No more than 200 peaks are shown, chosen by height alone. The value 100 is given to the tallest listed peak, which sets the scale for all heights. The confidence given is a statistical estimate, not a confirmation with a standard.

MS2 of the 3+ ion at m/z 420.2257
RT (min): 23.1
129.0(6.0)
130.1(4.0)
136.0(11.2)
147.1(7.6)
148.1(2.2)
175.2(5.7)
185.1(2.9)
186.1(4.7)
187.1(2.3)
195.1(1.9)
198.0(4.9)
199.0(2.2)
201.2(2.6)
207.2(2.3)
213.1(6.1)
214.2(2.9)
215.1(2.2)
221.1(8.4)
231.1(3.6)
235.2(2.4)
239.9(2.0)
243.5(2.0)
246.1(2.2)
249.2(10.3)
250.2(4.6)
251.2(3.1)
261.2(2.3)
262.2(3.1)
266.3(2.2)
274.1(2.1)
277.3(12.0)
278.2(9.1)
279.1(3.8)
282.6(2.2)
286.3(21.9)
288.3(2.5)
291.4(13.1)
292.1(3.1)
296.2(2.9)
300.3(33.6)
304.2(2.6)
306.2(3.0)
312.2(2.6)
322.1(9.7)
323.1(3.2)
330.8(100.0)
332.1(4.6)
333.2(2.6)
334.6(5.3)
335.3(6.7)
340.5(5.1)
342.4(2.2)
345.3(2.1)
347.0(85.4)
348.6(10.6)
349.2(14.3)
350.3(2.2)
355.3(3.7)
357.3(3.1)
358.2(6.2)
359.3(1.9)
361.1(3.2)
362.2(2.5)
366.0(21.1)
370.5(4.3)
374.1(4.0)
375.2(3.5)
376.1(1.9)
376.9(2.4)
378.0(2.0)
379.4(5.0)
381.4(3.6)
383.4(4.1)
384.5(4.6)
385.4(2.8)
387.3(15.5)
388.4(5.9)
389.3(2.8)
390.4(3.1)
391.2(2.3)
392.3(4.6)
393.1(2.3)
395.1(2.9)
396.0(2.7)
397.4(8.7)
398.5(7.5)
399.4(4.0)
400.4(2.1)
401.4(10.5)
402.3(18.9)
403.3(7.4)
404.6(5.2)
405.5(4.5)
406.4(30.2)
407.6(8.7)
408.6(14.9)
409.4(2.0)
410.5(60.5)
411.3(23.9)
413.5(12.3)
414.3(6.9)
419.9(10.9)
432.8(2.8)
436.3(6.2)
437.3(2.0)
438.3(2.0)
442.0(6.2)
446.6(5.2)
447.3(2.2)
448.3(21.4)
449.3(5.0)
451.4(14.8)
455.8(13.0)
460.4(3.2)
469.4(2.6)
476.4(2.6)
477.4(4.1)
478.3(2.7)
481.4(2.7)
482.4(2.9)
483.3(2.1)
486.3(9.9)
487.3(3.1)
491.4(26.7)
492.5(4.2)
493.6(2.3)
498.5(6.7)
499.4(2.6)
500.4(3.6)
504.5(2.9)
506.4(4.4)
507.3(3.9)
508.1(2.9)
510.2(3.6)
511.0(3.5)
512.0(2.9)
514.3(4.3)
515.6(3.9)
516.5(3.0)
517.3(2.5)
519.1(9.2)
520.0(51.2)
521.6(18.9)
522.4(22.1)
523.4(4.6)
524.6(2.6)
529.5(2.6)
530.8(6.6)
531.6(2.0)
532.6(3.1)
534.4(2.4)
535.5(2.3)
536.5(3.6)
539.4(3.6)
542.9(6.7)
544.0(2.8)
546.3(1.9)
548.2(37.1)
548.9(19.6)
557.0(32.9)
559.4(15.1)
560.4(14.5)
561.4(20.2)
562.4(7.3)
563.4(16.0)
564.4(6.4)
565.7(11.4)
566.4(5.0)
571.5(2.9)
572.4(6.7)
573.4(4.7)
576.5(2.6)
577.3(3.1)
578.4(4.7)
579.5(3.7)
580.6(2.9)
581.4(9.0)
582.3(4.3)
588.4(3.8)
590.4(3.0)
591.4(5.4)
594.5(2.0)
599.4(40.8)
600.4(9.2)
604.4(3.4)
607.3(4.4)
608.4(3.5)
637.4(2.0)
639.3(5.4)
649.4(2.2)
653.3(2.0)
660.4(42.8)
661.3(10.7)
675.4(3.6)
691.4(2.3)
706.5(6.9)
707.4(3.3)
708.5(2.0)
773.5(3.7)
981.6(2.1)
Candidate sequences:
  YGHKIPDVAMK (confidence 99%)
Modified residues: none
Chemical formula: C57H91N15O15S
Mass error: +1.0 ppm
Order not shown by the fragments: none
Fragment assignments: 147.1 y1 | 349.2 y3 | 448.3 y4 | 563.4 y5 | 660.4 y6 | 330.8 y6^2 | 773.5 y7 | 387.3 y7^2 | 451.4 y8^2 | 520.0 y9^2 | 347.0 y9^3 | 548.2 y10^2 | 221.1 b2 | 358.2 b3 | 486.3 b4 | 599.4 b5 | 300.3 b5^2 | 406.4 b7^2 | 455.8 b8^2 | 981.6 b9 | 491.4 b9^2 | 557.0 b10^2 | 291.4 b5-H2O^2 | 397.4 b7-H2O^2 | 136.0 imm Y | 350.3 y3 iso1 | 359.3 b3 iso1 | 449.3 y4 iso1 | 487.3 b4 iso1 | 564.4 y5 iso1 | 600.4 b5 iso1 | 661.3 y6 iso1

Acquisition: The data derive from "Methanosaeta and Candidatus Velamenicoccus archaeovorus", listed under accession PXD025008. Conditions of this sample: run type: fraction series; organism: Methanosaeta and Candidatus Velamenicoccus archaeovorus (enrichment culture); material: cells; medium: methanogenic medium with limonene as carbon source; fraction: gel slice 10. Enzymatic digestion was performed using trypsin. Precursors were fragmented using CID; instrument: LTQ Orbitrap Velos. Fragments were measured at unit resolution, so match them within 0.5 m/z.